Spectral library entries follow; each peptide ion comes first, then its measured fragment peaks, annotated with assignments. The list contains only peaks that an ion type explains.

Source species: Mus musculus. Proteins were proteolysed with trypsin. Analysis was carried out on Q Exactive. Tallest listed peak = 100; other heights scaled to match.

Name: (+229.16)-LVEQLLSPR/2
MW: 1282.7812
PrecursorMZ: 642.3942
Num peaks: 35
101.071 6 immonium Q
112.087 10 immonium R-NH3
157.108 4 y1-H2O
158.092 10 y1-NH3
175.118 31 y1
201.123 5 internal LS
230.170 100 whole tag
254.160 3 y2-H2O
255.144 82 y2-NH3
258.108 4 internal EQ
272.171 28 y2
315.259 37 a1
342.176 30 y3-NH3
343.253 80 b1
357.176 5 internal VEQ
359.203 23 y3
414.327 7 a2
442.267 4 internal QLLS
442.322 37 b2
472.286 12 y4
543.369 27 a3
571.364 46 b3
585.371 11 y5
633.393 26 precursor-H2O++
671.425 6 a4
695.414 5 y6-H2O
699.422 67 b4
713.429 42 y6
812.506 71 b5
842.471 37 y7
897.599 3 a6
925.588 44 b6
941.540 67 y8
994.607 9 b7-H2O
1012.622 41 b7
Conf.: 99%

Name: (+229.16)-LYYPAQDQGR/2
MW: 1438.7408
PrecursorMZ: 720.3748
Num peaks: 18
101.071 6 immonium Q
158.093 8 y1-NH3
175.119 20 y1
230.171 89 whole tag
232.142 7 y2
297.157 7 internal PAQ
315.261 29 a1
343.256 65 b1
360.199 100 y3
412.183 7 internal PAQD
478.325 7 a2
506.320 44 b2
669.380 59 b3
771.377 41 y7
837.478 9 b5
934.438 20 y8
1080.561 35 b7
1097.498 43 y9
Conf.: 99%

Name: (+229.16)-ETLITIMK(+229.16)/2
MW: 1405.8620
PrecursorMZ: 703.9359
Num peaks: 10
230.170 100 whole tag
359.214 46 b1
376.274 79 y1
460.262 20 b2
507.315 32 y2
573.346 60 b3
686.428 54 b4
721.448 66 y4
787.472 26 b5
900.568 23 b6
Conf.: 99%

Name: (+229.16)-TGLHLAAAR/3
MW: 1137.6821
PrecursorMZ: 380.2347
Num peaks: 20
110.072 100 immonium H
112.088 3 immonium R-NH3
157.135 2 internal LA-CO
158.093 7 y1-NH3
175.120 22 y1
185.129 3 internal LA
229.131 6 y2-NH3
230.171 22 whole tag
256.167 3 internal LAA
300.167 5 y3-NH3
317.197 12 y3
319.695 28 b4++
331.221 3 b1
371.204 2 y4-NH3
376.234 3 b5++
388.234 61 b2
411.758 2 b6++
473.334 27 a3
501.323 93 b3
638.385 10 b4
Conf.: 99%

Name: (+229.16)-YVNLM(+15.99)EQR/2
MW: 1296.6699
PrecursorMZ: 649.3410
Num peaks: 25
102.056 2 immonium E
104.053 1 immonium M
112.087 2 immonium R-NH3
136.076 1 immonium Y
158.093 2 y1-NH3
175.119 13 y1
230.171 20 whole tag
286.152 2 y2-NH3
303.178 11 y2
365.238 2 a1
393.233 4 b1
432.219 1 y3
464.308 1 a2
492.305 3 b2
578.350 1 a3
588.340 1 b3-H2O
606.352 4 b3
617.344 100 precursor-CH4SO++
691.439 2 a4
719.434 4 b4
742.383 2 y6-CH4SO
802.469 3 b5-CH4SO
841.453 2 y7-CH4SO
931.513 5 b6-CH4SO
995.500 2 b6
Conf.: 99%

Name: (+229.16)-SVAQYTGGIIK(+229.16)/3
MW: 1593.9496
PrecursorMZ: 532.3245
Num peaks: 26
101.071 4 immonium Q
136.076 58 immonium Y
143.118 7 internal VA-CO
159.077 4 internal TG
171.113 2 internal VA
216.098 6 internal TGG
230.170 32 whole tag
245.182 3 y2++
247.109 4 internal YT-H2O
265.118 4 internal YT
317.200 4 b1
329.180 3 internal TGGI
376.276 100 y1
416.271 8 b2
487.308 26 b3
489.361 97 y2
587.368 6 a4
602.443 9 y3
615.367 75 b4
659.467 14 y4
716.488 34 y5
778.431 21 b5
817.535 7 y6
879.475 5 b6
936.496 3 b7
993.523 34 b8
Conf.: 99%